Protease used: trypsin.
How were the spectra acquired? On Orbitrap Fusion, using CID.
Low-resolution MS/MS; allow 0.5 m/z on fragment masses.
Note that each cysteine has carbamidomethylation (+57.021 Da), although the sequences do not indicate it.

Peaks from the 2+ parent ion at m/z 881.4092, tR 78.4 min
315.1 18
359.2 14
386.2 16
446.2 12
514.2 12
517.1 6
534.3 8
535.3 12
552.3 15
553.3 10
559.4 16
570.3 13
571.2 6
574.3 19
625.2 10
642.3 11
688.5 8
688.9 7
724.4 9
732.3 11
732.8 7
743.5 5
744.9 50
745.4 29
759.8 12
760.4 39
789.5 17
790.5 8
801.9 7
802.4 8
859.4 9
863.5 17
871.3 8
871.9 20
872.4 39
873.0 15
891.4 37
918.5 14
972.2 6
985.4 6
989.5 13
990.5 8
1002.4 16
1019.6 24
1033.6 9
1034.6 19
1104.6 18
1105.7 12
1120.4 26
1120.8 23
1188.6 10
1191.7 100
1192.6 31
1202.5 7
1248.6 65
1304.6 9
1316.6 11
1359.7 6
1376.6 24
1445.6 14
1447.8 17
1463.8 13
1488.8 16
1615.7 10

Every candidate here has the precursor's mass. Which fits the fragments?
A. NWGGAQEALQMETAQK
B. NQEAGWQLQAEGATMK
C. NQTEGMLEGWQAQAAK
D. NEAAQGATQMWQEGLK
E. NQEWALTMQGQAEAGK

Option D. Matched b and y ions: 4 for A, 2 for B, 4 for C, 26 for D and 2 for E.

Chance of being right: 99%
Ion assignments: b3 at 315.1; b4 at 386.2; y4 at 446.2; b5 at 514.2; y5 at 574.3; b7-NH3 at 625.2; b7 at 642.3; y12^2 at 688.9; y13^2 at 724.4; y14^2 at 759.8; y6 at 760.4; b9 at 871.3; parent-H2O^2 at 872.4; y7 at 891.4; b10-NH3 at 985.4; b10 at 1002.4; y8 at 1019.6; y9 at 1120.4; b11 at 1188.6; y10 at 1191.7; y10 M+1 at 1192.6; y11 at 1248.6; b12 at 1316.6; y12-NH3 at 1359.7; y12 at 1376.6; b13 at 1445.6; y13 at 1447.8; b15 at 1615.7